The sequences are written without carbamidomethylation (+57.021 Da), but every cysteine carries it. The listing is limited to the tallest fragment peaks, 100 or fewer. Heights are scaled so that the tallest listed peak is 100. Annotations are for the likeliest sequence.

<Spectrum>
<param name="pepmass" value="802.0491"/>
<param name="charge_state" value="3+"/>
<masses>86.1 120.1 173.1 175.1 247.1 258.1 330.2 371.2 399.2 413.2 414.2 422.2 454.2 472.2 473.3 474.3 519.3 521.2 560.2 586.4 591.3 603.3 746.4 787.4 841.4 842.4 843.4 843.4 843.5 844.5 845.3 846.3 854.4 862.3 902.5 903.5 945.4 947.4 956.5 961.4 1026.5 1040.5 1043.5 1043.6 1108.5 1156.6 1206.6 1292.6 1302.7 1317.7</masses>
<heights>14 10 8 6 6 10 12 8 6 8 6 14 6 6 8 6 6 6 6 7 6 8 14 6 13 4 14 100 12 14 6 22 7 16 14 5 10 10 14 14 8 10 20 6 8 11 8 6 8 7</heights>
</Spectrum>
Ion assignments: y1 at 175.1, y5 at 560.2, y7 at 746.4, y16²⁺ at 846.3, b4 at 399.2, y4-NH3 at 472.2, a4 at 371.2, immonium L/I at 86.1
Peptide call: LVEGEEGRMDSPSATVVSAVQSR
Estimated probability: 75%
Alternative assignments: none of these, 25%
Neutral mass: 2403.125 Da

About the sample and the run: Sample origin: Homo sapiens. The sample: strain: induced pluripotent stem cell line 606A1, passage 46; material: cell lysate. Proteolysis was carried out with trypsin. Tandem mass spectra were obtained on TripleTOF 5600. Fragment masses are of low resolution, good to about 0.5 m/z.